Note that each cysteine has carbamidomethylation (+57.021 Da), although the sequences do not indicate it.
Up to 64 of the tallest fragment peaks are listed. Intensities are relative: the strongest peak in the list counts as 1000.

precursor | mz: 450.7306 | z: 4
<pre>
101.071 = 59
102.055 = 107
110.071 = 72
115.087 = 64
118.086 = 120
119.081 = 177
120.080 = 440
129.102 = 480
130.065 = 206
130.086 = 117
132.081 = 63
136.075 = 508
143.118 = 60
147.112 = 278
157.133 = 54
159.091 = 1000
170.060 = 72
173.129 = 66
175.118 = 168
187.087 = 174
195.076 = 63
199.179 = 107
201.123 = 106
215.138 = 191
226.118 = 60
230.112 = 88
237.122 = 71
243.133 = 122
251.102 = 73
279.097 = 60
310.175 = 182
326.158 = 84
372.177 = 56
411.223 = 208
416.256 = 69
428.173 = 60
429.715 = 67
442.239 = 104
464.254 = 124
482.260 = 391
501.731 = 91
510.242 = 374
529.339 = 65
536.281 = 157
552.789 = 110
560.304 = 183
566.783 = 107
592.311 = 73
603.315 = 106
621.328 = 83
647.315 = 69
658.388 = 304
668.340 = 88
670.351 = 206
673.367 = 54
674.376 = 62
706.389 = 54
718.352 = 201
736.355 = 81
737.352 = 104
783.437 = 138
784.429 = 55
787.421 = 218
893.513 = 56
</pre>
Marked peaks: 147.112 y1, 310.175 y2, 411.223 y3, 482.260 y4, 668.340 y5, 592.311 b5, 510.242 b9²⁺, 566.783 b10²⁺, 129.102 y1-H2O, 130.086 y1-NH3, 464.254 y4-H2O, 326.158 y5-NH3²⁺, 501.731 b9-NH3²⁺, 737.352 b13-NH3²⁺, 428.173 int. PQSD, 101.071 imm. Q, 136.075 imm. Y, 159.091 imm. W
Match: KGDYKPQSDIWATYK, probability 99%
Monoisotopic mass: 1798.8890 Da
Mass error: +2.4 ppm
Order taken from the database: K1-K5, P6-D9
Probable second peptide in the scan: FDRVEAVNFQK [z=3] - 536.281 y4, 647.315 b5, 706.389 y6, 718.352 b6

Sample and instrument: The proteins underwent trypsin digestion. Acquisition: HCD on Orbitrap Exploris 480.